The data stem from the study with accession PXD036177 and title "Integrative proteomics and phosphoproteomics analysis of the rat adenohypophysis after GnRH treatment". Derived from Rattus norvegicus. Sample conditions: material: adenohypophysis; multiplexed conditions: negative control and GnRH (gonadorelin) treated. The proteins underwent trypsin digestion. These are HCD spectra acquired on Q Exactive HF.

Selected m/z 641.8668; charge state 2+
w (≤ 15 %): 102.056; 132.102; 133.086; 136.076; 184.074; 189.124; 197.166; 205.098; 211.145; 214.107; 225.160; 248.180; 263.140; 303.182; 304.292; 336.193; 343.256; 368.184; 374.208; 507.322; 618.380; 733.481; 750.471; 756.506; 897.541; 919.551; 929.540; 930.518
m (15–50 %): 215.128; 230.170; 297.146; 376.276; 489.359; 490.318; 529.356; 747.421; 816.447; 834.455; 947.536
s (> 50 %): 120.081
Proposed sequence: [TMT6plex]-FIQESIFGL (confidence 99%)
Molecular formula: C59[13C]4H96N11[15N]O16; Precursor mass error: +1.5 ppm; Intensity explained: 51%; Source protein: Protein disulfide-isomerase A3 (Pdia3, P11598); Protein positions: 235-243; Stretches of unproven order: F1-I2
Marked peaks:
132.102 → y1 +L
189.124 → y2 +G
336.193 → y3 +F
490.318 → b2 +[TMT6plex]-FI
618.380 → b3 +Q
747.421 → b4 +E
834.455 → b5 +S
947.536 → b6 +I
816.447 → b5-H2O
929.540 → b6-H2O
930.518 → b6-NH3
205.098 → FG internal
102.056 → imm. E
120.081 → imm. F
230.170 → whole tag